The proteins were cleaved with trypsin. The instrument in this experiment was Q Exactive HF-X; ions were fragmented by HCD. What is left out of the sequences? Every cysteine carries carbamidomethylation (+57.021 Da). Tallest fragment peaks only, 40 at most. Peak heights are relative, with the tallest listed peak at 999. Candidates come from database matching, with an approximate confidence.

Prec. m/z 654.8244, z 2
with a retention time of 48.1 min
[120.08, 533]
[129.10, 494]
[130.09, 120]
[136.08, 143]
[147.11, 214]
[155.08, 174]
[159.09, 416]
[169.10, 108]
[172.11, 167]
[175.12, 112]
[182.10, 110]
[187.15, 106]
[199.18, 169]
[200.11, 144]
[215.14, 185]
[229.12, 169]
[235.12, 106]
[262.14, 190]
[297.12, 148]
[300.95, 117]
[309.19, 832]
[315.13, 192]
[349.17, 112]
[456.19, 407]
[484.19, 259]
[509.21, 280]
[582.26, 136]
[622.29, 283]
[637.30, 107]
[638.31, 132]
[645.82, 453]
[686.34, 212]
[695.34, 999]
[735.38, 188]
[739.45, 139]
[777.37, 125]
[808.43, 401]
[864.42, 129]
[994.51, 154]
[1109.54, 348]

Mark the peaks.
147.11 y1 +K, 262.14 y2 +D, 695.34 y7, 808.43 y8 +I, 994.51 y9 +W, 1109.54 y10 +D, 200.11 b2 +QA, 315.13 b3 +D, 129.10 y1-H2O, 130.09 y1-NH3, 182.10 b2-H2O, 297.12 b3-H2O, 484.19 b4-NH3, 172.11 a2, 645.82 p-H2O++, 120.08 F immonium, 159.09 W immonium

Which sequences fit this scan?
QADWIGGATFDK
Estimated confidence: very high, 99%
Probably mixed in: KLPAVETLGSTEIICSDK (3+, m/z 654.36): 349.17 y3, 509.21 y4, 622.29 y5, 735.38 y6, 739.45 b7, 864.42 y7